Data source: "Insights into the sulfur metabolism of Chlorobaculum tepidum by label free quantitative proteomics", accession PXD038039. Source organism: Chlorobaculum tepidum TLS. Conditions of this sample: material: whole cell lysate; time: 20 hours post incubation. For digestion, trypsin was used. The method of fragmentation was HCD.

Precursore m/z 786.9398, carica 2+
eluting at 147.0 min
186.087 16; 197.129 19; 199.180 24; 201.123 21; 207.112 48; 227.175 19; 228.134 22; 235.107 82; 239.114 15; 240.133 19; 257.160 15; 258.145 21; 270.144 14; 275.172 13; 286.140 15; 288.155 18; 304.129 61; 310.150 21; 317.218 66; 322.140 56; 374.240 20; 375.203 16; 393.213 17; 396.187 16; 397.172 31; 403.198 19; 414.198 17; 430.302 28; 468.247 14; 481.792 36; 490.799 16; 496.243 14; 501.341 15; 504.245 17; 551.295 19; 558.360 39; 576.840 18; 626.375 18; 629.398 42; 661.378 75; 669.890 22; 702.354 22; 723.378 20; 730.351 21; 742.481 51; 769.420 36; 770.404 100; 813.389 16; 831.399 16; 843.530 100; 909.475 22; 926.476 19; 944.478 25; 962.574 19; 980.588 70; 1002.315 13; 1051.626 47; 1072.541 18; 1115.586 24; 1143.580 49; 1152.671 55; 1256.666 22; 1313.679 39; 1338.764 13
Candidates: {"YASVTAHTIAGAIGIK": "99%"}
Elemental formula: C71H117N19O21; Calculated monoisotopic mass: 1571.8671 Da; Mass error: -1.3 ppm; Backbone bonds with an ion: 13 of 15; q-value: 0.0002; Protein's organism: Chlorobaculum tepidum; Measured neutral mass: 1571.865 Da
Marked peaks: internal VT at 201.12; a2 at 207.11; b2 at 235.11; internal HT at 239.11; internal ASV-H2O at 240.13; internal ASV at 258.15; internal SVT-H2O at 270.14; internal SVT at 288.16; b3-H2O at 304.13; internal TAH at 310.15; y3 at 317.22; b3 at 322.14; b4-H2O at 403.20; y4 at 430.30; y10-H2O++ at 481.79; y10++ at 490.80; y5 at 501.34; b5-H2O at 504.25; y6 at 558.36; y12++ at 576.84; y13++ at 626.38; y7 at 629.40; y14-NH3++ at 661.38; y14++ at 669.89; a7 at 702.35; b7 at 730.35; y8 at 742.48; b8-H2O at 813.39; b8 at 831.40; y9 at 843.53; b9-H2O at 926.48; b9 at 944.48; y10-H2O at 962.57; y10 at 980.59; y11 at 1051.63; b11 at 1072.54; a12 at 1115.59; b12 at 1143.58; y12 at 1152.67; b13 at 1256.67; b14 at 1313.68; y14 at 1338.76